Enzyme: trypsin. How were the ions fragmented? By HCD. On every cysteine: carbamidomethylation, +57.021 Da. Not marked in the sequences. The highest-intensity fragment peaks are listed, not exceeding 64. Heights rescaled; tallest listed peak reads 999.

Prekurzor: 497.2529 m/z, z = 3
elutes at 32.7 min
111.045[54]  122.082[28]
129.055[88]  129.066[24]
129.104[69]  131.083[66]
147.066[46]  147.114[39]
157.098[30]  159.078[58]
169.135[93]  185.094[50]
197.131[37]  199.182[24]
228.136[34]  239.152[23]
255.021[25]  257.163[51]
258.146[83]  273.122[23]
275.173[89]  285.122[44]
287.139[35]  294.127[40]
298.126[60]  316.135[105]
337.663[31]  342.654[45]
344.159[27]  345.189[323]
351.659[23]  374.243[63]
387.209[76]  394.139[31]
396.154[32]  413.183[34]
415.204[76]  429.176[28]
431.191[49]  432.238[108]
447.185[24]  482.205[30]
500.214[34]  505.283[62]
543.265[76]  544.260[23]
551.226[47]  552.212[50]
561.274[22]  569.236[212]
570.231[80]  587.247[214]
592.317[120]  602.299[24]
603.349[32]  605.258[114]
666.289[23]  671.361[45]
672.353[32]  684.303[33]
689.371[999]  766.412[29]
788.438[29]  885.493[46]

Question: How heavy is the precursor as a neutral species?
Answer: 1488.737 Da = 3 × (m/z − 1.00728).

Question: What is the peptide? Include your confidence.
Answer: SAQGSSSPVPSMVQK
Probability correct: 99%

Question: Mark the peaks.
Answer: 689.37 y6, 345.19 y6^2, 587.25 b7-H2O, 592.32 y5, 605.26 b7, 316.14 int. PSM, 169.14 int. PV-CO, 275.17 y2, 258.15 y2-NH3, 415.20 int. VPSM, 543.27 int. PSMVQ, 129.10 y1-H2O, 131.08 a2, 374.24 y3, 505.28 y4, 298.13 int. PSM-H2O, 159.08 b2, 257.16 y2-H2O, 185.09 int. SP, 431.19 b5, 885.49 y8, 671.36 y6-H2O, 147.11 y1, 197.13 int. PV, 287.14 b3, 500.21 b6-H2O, 228.14 int. VQ, 413.18 b5-H2O, 684.30 b8-H2O, 157.10 int. SP-CO, 788.44 y7, 344.16 b4, 273.12 int. QGS

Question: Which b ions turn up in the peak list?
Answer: b2, b3, b4, b5 and b7.

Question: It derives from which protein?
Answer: Nuclear pore complex protein Nup214 (NUP214, P35658), residues 651 to 665.